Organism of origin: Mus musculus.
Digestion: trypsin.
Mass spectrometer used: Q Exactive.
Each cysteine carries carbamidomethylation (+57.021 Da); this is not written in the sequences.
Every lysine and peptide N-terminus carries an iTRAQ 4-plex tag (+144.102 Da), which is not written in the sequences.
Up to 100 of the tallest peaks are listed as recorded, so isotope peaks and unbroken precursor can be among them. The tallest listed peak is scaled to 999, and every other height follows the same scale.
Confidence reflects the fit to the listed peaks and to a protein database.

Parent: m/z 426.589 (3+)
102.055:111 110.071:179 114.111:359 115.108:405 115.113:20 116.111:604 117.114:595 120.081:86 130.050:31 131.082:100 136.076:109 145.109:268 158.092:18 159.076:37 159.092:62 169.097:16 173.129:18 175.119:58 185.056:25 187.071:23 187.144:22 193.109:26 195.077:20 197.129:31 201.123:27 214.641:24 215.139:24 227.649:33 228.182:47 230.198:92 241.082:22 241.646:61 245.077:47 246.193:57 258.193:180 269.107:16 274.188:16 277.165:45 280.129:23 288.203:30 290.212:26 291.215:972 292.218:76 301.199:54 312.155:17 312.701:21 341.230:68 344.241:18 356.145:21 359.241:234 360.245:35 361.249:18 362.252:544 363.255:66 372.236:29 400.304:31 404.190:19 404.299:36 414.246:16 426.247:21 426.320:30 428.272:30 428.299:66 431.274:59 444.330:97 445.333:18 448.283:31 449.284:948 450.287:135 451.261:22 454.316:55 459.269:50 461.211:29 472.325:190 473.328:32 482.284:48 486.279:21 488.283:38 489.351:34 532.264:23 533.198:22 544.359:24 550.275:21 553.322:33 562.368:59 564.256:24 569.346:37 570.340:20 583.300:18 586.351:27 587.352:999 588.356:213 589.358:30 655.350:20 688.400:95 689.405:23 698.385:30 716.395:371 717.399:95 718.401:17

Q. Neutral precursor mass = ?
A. Evaluating 3 × (m/z − 1.00728) gives 1276.745 Da.

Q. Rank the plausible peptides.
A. LTLDELSAK [almost certain]

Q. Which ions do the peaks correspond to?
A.
Imm-E: 102.06
tag reporter: 114.11
tag reporter: 115.11
tag reporter: 115.11
tag reporter: 116.11
tag reporter: 117.11
int. SA-CO: 131.08
whole tag: 145.11
int. SA: 159.08
int. LS-CO: 173.13
int. TL-CO: 187.14
int. TL-H2O: 197.13
int. LS: 201.12
int. TL: 215.14
a1: 230.20
int. DE: 245.08
b1: 258.19
y1-NH3: 274.19
y1: 291.22
y1 iso1: 292.22
b2-H2O: 341.23
y2-H2O: 344.24
b2: 359.24
b2 iso1: 360.25
b2 iso2: 361.25
y2: 362.25
y2 iso1: 363.26
y3-H2O: 431.27
a3: 444.33
a3 iso1: 445.33
y3: 449.28
y3 iso1: 450.29
y7-H2O++: 451.26
b3-H2O: 454.32
b3: 472.33
b3 iso1: 473.33
y4-H2O: 544.36
y4: 562.37
b4-H2O: 569.35
b4: 587.35
b4 iso1: 588.36
b4 iso2: 589.36
a5: 688.40
a5 iso1: 689.41
b5-H2O: 698.39
b5: 716.40
b5 iso1: 717.40
b5 iso2: 718.40

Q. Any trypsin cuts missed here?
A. None were missed.

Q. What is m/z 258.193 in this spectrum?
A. The ion observed at m/z 258.193 is b1. It represents the first residue (L), charge 1+.